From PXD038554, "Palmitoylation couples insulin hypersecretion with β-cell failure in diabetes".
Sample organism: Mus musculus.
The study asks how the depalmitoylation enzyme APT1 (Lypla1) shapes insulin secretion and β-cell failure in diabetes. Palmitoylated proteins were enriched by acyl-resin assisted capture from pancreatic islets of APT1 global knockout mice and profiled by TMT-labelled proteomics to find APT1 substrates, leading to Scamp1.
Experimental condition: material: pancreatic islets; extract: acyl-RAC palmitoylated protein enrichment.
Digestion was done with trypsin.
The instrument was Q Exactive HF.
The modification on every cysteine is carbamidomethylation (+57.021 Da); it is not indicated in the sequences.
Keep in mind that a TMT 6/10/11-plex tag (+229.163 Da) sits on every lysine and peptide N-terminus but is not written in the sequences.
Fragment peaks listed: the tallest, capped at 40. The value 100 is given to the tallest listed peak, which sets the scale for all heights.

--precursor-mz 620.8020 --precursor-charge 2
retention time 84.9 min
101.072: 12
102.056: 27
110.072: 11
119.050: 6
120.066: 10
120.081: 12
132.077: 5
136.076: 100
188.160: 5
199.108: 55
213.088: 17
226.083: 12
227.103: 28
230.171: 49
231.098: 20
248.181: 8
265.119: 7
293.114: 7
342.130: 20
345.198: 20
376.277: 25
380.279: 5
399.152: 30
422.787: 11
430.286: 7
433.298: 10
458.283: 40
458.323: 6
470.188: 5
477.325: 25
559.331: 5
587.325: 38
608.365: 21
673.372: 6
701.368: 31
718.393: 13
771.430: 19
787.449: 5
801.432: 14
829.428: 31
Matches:
* DIENQYET | near certain
Molecular formula: C50[13C]4H82N11[15N]O21
Matched intensity: 55%
Cleavages seen: 6 of 7
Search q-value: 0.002
From protein: Keratin, type I cytoskeletal 9 (KRT9, P35527)
Cleavage: one end was not made by the enzyme
Annotation: {"immonium Y": 136.076, "cleaved tag": 230.171, "b2": 458.283, "b3": 587.325, "b4": 701.368, "b5": 829.428, "y1-18": 102.056, "b1": 345.198, "y2-18": 231.098, "a5": 801.432, "immonium Q": 101.072, "y1": 120.066, "a2": 430.286, "internal YE-28": 265.119, "internal YE": 293.114, "a4": 673.372, "a3": 559.331}